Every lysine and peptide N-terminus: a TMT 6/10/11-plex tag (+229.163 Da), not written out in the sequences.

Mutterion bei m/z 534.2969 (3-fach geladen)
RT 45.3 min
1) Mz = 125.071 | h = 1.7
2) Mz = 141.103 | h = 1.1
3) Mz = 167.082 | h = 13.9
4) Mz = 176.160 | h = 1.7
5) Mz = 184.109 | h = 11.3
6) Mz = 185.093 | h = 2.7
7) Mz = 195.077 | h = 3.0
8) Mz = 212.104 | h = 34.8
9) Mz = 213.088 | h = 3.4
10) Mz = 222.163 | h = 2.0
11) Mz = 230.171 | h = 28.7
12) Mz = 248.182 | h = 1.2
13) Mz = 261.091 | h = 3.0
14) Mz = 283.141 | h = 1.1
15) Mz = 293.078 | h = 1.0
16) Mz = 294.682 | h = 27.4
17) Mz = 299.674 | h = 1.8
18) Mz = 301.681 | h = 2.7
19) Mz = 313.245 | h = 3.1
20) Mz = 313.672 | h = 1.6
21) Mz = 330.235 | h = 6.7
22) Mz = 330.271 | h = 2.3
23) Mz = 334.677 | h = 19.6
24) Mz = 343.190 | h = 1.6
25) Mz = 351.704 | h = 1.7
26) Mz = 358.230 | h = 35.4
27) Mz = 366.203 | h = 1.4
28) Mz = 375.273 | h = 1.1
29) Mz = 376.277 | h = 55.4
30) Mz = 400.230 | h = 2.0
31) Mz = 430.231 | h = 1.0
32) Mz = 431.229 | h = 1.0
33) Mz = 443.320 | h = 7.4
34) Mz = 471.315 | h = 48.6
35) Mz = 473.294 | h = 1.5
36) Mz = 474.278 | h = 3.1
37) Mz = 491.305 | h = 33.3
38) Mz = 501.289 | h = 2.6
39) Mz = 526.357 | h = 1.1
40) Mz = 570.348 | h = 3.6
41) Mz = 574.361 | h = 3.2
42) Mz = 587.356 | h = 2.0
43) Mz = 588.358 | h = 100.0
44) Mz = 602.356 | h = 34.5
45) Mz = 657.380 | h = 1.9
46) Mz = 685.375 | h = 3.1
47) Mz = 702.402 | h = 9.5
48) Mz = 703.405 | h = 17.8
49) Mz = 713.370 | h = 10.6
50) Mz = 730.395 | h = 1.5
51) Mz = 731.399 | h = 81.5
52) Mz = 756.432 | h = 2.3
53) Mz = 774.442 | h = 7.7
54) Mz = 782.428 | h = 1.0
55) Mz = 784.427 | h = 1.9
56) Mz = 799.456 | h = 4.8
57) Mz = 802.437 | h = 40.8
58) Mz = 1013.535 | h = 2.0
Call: QIMEAPNPDK (0.99)
Modifications: only the fixed ones | Calculated mass: 1599.8696 Da | Share of listed intensity explained: 88% | Bond coverage: 9 of 9 | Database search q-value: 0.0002
Peak assignments: 376.277 y1, 491.305 y2, 588.358 y3, 294.682 y3++, 702.402 y4, 351.704 y4++, 799.456 y5, 400.230 y5++, 358.230 b1, 471.315 b2, 602.356 b3, 731.399 b4, 802.437 b5, 1013.535 b7, 473.294 y2-H2O, 474.278 y2-NH3, 570.348 y3-H2O, 685.375 y4-NH3, 343.190 y4-NH3++, 782.428 y5-NH3, 784.427 b5-H2O, 330.235 a1, 443.320 a2, 574.361 a3, 703.405 a4, 774.442 a5, 184.109 internal PN-CO, 185.093 internal PD-CO, 212.104 internal PN, 213.088 internal PD, 261.091 internal ME, 283.141 internal APN, 230.171 intact tag

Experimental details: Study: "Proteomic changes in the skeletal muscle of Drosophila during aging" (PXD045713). Source organism: Drosophila melanogaster. Sample conditions: run type: fraction series; strain: w1118; material: thorax (skeletal muscle), male; mixed conditions: age 1 week and 8 weeks; fraction: 14. Proteolytic enzyme: trypsin. MS instrument: Orbitrap Fusion | fragmentation: HCD.